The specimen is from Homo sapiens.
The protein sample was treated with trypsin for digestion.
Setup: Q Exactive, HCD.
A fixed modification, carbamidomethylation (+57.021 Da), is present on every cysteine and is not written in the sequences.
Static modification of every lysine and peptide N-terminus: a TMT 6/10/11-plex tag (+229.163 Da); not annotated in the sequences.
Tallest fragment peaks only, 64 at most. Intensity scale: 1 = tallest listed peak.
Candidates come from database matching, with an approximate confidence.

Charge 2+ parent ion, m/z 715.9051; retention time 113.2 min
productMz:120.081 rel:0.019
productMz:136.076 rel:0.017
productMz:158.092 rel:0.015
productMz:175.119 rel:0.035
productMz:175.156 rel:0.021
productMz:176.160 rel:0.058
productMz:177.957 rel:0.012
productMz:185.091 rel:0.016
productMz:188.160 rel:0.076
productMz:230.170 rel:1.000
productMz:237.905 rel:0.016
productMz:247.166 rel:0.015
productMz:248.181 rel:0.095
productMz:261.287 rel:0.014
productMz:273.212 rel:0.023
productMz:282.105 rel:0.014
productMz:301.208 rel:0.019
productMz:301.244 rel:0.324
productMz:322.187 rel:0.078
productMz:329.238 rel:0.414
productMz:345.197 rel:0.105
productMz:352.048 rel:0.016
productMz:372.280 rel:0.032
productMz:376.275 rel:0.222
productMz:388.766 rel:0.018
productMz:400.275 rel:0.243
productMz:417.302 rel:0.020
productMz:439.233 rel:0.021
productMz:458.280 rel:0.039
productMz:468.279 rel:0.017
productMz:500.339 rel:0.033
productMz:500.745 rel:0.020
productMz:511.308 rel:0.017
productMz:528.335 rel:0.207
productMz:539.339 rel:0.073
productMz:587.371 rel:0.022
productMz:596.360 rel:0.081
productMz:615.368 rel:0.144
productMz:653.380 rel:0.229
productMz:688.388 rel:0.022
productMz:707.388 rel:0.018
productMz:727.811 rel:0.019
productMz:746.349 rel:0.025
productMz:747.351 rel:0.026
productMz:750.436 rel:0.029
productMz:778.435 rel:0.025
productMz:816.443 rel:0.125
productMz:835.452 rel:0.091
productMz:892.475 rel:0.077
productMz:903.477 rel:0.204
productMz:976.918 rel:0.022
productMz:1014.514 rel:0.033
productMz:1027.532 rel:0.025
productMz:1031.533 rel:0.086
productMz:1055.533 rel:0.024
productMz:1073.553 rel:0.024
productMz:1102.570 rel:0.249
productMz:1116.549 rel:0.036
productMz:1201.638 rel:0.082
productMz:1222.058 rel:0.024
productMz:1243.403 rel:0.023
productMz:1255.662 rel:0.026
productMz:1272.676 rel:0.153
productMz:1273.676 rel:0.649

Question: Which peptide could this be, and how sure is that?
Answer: VAQSYGGYK (confident, 99%)

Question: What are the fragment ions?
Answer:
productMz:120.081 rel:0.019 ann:n/a
productMz:136.076 rel:0.017 ann:Y immonium
productMz:158.092 rel:0.015 ann:n/a
productMz:175.119 rel:0.035 ann:n/a
productMz:175.156 rel:0.021 ann:n/a
productMz:176.160 rel:0.058 ann:n/a
productMz:177.957 rel:0.012 ann:n/a
productMz:185.091 rel:0.016 ann:n/a
productMz:188.160 rel:0.076 ann:n/a
productMz:230.170 rel:1.000 ann:intact tag
productMz:237.905 rel:0.016 ann:n/a
productMz:247.166 rel:0.015 ann:n/a
productMz:248.181 rel:0.095 ann:n/a
productMz:261.287 rel:0.014 ann:n/a
productMz:273.212 rel:0.023 ann:n/a
productMz:282.105 rel:0.014 ann:n/a
productMz:301.208 rel:0.019 ann:n/a
productMz:301.244 rel:0.324 ann:a(1)
productMz:322.187 rel:0.078 ann:n/a
productMz:329.238 rel:0.414 ann:b(1)
productMz:345.197 rel:0.105 ann:n/a
productMz:352.048 rel:0.016 ann:n/a
productMz:372.280 rel:0.032 ann:a(2)
productMz:376.275 rel:0.222 ann:y(1)
productMz:388.766 rel:0.018 ann:n/a
productMz:400.275 rel:0.243 ann:b(2)
productMz:417.302 rel:0.020 ann:n/a
productMz:439.233 rel:0.021 ann:n/a
productMz:458.280 rel:0.039 ann:n/a
productMz:468.279 rel:0.017 ann:n/a
productMz:500.339 rel:0.033 ann:a(3)
productMz:500.745 rel:0.020 ann:n/a
productMz:511.308 rel:0.017 ann:b(3)-NH3
productMz:528.335 rel:0.207 ann:b(3)
productMz:539.339 rel:0.073 ann:y(2)
productMz:587.371 rel:0.022 ann:a(4)
productMz:596.360 rel:0.081 ann:y(3)
productMz:615.368 rel:0.144 ann:b(4)
productMz:653.380 rel:0.229 ann:y(4)
productMz:688.388 rel:0.022 ann:n/a
productMz:707.388 rel:0.018 ann:prec-NH3++
productMz:727.811 rel:0.019 ann:n/a
productMz:746.349 rel:0.025 ann:n/a
productMz:747.351 rel:0.026 ann:n/a
productMz:750.436 rel:0.029 ann:a(5)
productMz:778.435 rel:0.025 ann:b(5)
productMz:816.443 rel:0.125 ann:y(5)
productMz:835.452 rel:0.091 ann:b(6)
productMz:892.475 rel:0.077 ann:b(7)
productMz:903.477 rel:0.204 ann:y(6)
productMz:976.918 rel:0.022 ann:n/a
productMz:1014.514 rel:0.033 ann:y(7)-NH3
productMz:1027.532 rel:0.025 ann:n/a
productMz:1031.533 rel:0.086 ann:y(7)
productMz:1055.533 rel:0.024 ann:b(8)
productMz:1073.553 rel:0.024 ann:n/a
productMz:1102.570 rel:0.249 ann:y(8)
productMz:1116.549 rel:0.036 ann:n/a
productMz:1201.638 rel:0.082 ann:n/a
productMz:1222.058 rel:0.024 ann:n/a
productMz:1243.403 rel:0.023 ann:n/a
productMz:1255.662 rel:0.026 ann:n/a
productMz:1272.676 rel:0.153 ann:n/a
productMz:1273.676 rel:0.649 ann:n/a

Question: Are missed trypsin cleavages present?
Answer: No.

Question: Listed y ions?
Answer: y1, y2, y3, y4, y5, y6, y7 and y8.

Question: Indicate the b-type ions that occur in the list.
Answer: b1, b2, b3, b4, b5, b6, b7 and b8.